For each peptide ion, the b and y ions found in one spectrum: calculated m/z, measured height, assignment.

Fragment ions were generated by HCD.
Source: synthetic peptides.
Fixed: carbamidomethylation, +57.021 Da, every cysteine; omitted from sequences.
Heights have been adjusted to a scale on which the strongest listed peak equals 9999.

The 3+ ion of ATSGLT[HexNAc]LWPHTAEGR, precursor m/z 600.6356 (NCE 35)
767.379   9999 (y7)
953.459   4499 (y8)
1066.543   1500 (y9)
175.119   1200 (y1)
232.140   1100 (y2)
670.327   1000 (y6)
173.092   900 (b2)
533.268   900 (y5)
384.193   600 (y7^2+)
432.220   500 (y4)
317.146   400 (b4)
430.230   400 (b5)
335.667   300 (y6^2+)

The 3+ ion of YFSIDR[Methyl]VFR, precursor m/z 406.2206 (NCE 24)
453.761   9999 (y7^2+)
527.296   6201 (y8^2+)
296.190   500 (y4^2+)
410.245   400 (y6^2+)
311.139   300 (b2)
175.119   200 (y1)
353.703   200 (y5^2+)

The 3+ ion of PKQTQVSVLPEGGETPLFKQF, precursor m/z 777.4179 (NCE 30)
981.573   9999 (b9)
675.340   8500 (y12^2+)
779.445   7597 (y6)
868.489   6201 (b8)
1349.674   5000 (y12)
422.240   3899 (y3)
682.388   3100 (b6)
1123.578   2400 (y10)
569.308   2300 (y4)
769.420   2300 (b7)
390.226   2099 (y6^2+)
166.086   1999 (y1)
294.145   1999 (y2)
880.493   1800 (y7)
583.320   1200 (b5)
881.473   1200 (b17^2+)
226.155   1100 (b2)
385.214   1100 (b7^2+)
1252.621   1100 (y11)
1551.801   1000 (b15)
434.748   900 (b8^2+)
725.880   700 (b14^2+)
731.882   700 (y13^2+)
1066.557   700 (y9)
1207.668   600 (b11)